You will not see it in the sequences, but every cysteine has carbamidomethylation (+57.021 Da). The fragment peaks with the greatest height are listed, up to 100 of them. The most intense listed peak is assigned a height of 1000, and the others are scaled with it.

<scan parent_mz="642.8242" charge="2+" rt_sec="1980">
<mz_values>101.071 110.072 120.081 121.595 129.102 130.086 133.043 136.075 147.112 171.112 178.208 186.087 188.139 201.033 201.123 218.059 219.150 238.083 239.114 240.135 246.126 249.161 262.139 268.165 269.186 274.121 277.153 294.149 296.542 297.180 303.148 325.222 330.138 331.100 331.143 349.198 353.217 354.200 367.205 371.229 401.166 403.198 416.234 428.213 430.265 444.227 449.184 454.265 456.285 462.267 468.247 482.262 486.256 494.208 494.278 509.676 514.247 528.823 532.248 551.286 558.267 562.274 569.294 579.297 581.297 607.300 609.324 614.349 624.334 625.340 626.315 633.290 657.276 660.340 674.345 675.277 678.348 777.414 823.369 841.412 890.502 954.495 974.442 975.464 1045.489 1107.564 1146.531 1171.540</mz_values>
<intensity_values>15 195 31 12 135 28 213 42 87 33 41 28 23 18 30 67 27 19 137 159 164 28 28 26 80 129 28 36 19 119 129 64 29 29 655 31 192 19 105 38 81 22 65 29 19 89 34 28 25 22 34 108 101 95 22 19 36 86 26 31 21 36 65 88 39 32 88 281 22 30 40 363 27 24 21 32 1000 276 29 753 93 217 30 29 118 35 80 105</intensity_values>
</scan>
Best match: LGCIYPSSLM[Oxidation]K
Certainty: good
Also possible: nothing close
Modifications: oxidation on M10 | Formula: C56H93N13O17S2 | Calculated mass: 1283.6254 Da | Neutral mass: 1283.634 Da | Residues the ladder does not order: S7-L9
Annotation:
678.348: y6
841.412: y7
331.143: b3
614.349: y6-CH4SO
777.414: y7-CH4SO
954.495: y8
133.043: Imm-C(cam)
129.102: y1-H2O
303.148: a3
1171.540: y10
494.208: int. GCIY
890.502: y8-CH4SO
444.227: b4
147.112: y1
416.234: a4
136.075: Imm-Y
581.297: y5
294.149: y2
171.112: b2
130.086: y1-NH3
660.340: y6-H2O
430.265: y4-CH4SO

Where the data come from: Sample details: run type: standard; material: synthetic tryptic peptide pool. Note that the data were acquired on Orbitrap Fusion ETD with HCD fragmentation. Sample: chemically synthesised peptides.